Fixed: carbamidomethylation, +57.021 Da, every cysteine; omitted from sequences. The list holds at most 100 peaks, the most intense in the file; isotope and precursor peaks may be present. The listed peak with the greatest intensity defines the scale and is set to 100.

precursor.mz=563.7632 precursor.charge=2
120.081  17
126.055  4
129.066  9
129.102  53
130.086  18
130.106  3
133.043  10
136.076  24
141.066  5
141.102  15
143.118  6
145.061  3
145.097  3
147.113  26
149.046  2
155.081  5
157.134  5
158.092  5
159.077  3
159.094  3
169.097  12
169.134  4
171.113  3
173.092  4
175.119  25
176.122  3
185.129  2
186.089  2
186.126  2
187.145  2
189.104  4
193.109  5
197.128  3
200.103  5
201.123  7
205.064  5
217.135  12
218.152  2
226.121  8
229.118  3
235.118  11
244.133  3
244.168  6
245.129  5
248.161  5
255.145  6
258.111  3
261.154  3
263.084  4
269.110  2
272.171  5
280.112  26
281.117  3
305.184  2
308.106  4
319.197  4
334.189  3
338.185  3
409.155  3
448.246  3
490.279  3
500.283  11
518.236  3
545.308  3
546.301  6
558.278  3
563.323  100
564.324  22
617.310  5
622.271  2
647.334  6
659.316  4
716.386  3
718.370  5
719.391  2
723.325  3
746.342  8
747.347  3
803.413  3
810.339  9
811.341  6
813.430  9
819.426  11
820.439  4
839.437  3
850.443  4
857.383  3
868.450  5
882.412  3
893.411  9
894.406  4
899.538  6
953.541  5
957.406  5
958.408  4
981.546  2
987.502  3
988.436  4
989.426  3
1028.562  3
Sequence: CFTAAQEATK, 99%
PTMs: only the fixed ones
Monoisotopic mass: 1125.5125 Da
Matched intensity: 27%
Cleavages seen: 7 of 9
Order not shown by the fragments: C1-F2, A5-Q6
Peak annotations: y1+ = 147.11, y2+ = 248.16, y3+ = 319.20, y4+ = 448.25, y6+ = 647.33, y7+ = 718.37, y8+ = 819.43, b2+ = 308.11, b3+ = 409.16, y1-H2O+ = 129.10, y1-NH3+ = 130.09, a1+ = 133.04, a2+ = 280.11, imm(F) = 120.08, y1-H2O+ iso1 = 130.11, a2+ iso1 = 281.12

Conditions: The enzyme used for digestion was trypsin. Precursors were fragmented using HCD; instrument: Q Exactive HF.